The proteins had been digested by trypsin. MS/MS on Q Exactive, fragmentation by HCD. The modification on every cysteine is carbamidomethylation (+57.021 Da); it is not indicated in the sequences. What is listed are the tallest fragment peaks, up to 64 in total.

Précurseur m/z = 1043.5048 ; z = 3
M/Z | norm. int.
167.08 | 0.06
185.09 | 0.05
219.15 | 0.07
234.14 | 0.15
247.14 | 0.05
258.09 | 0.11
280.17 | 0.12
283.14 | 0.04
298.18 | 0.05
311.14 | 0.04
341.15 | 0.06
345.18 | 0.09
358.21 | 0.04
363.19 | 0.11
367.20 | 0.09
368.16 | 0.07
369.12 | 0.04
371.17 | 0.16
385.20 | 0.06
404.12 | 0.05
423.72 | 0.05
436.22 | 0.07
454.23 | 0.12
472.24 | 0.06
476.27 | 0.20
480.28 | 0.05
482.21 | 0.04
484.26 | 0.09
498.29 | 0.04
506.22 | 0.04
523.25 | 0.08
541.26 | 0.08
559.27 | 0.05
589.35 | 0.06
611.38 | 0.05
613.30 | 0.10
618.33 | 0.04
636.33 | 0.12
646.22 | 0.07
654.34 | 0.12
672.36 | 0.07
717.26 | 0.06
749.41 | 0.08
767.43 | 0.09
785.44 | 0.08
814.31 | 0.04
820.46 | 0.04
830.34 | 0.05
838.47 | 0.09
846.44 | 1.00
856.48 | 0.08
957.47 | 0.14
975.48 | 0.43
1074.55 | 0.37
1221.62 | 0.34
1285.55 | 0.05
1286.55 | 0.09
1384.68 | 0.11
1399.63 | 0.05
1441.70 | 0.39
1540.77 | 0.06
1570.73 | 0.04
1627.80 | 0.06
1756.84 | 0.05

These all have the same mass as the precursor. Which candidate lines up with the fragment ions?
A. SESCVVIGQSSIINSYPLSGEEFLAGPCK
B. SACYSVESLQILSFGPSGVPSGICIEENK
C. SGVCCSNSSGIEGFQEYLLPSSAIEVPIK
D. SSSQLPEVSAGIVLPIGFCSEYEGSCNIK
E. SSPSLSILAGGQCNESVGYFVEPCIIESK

It's E: SSPSLSILAGGQCNESVGYFVEPCIIESK. Matched b and y fragment ions: 0 for A, 0 for B, 0 for C, 0 for D and 19 for E.

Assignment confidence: confident, 99%
Fragment assignments: 167.08: SP-H2O internal, 185.09: SP internal, 219.15: FV-CO internal, 234.14: y2+, 247.14: FV internal, 258.09: PC internal, 280.17: PSL-H2O internal, 283.14: YF-CO internal, 298.18: PSL internal, 311.14: YF internal, 341.15: b4-H2O+, 345.18: y3-H2O+, 363.19: y3+, 368.16: GYF internal, 371.17: PCI internal, 385.20: SPSL internal, 404.12: CNE internal, 423.72: y7++, 454.23: b5-H2O+, 472.24: b5+, 476.27: y4+, 484.26: PCII internal, 498.29: PSLSI internal, 541.26: b6-H2O+, 559.27: b6+, 589.35: y5+, 611.38: PSLSIL internal, 613.30: PCIIE internal, 654.34: b7-H2O+, 672.36: b7+, 767.43: b8-H2O+, 785.44: b8+, 838.47: b9-H2O+, 846.44: y7+, 856.48: b9+, 957.47: y8-H2O+, 975.48: y8+, 1074.55: y9+, 1221.62: y10+, 1384.68: y11+, 1441.70: y12+, 1540.77: y13+, 1627.80: y14+, 1756.84: y15+